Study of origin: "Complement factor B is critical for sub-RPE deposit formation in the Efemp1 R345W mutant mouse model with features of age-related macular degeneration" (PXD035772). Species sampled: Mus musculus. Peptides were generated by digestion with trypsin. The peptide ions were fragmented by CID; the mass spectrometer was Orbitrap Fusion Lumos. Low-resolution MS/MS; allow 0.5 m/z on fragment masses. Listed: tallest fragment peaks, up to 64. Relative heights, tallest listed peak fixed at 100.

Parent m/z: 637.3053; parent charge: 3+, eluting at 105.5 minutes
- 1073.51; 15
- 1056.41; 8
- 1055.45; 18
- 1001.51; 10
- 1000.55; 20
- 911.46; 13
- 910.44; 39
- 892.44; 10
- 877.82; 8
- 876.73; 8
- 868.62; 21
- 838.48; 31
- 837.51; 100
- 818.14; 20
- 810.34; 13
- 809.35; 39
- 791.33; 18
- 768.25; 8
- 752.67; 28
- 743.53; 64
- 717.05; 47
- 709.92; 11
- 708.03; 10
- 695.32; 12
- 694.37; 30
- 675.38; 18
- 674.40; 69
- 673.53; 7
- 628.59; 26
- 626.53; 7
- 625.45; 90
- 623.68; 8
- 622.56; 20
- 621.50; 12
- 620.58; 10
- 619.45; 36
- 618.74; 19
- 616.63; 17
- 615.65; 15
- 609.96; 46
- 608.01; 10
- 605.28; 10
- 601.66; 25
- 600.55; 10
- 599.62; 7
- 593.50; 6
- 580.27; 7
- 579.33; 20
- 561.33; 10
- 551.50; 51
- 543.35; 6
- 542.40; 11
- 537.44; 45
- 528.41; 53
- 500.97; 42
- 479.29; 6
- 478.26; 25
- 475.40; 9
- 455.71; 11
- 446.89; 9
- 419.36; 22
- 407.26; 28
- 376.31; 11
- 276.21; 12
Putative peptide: [TMT6plex]-TETLYYTDDTAMTR
Reliability: high, 99%
Mods: a TMT 6/10/11-plex tag on the N-terminus; Formula: C79[13C]4H129N18[15N]O30S; Monoisotopic mass: 1908.8978 Da; Mass error: -2.0 ppm; Explained intensity: 64%; Backbone bonds with an ion: 11 of 13; From protein: ADP-ribosylhydrolase ARH3 (Adprs, Q8CG72); Observed mass: 1908.894 Da; Order not shown by the fragments: T1-T3
Explained peaks: 276.21 (y2), 407.26 (y3), 446.89 (y8-H2O 2+), 455.71 (y8 2+), 478.26 (y4), 479.29 (y4 13C), 500.97 (b6 2+), 537.44 (y9 2+), 542.40 (b7-H2O 2+), 551.50 (b7 2+), 561.33 (b3), 579.33 (y5), 580.27 (y5 13C), 618.74 (y10 2+), 674.40 (b4), 694.37 (y6), 695.32 (y6 13C), 708.03 (b10-H2O 2+), 717.05 (b10 2+), 743.53 (b11-H2O 2+), 752.67 (b11 2+), 791.33 (y7-H2O), 809.35 (y7), 810.34 (y7 13C), 818.14 (b12 2+), 837.51 (b5), 838.48 (b5 13C), 868.62 (b13 2+), 892.44 (y8-H2O), 910.44 (y8), 911.46 (y8 13C), 1000.55 (b6), 1001.51 (b6 13C), 1055.45 (y9-H2O), 1056.41 (y9-H2O 13C), 1073.51 (y9)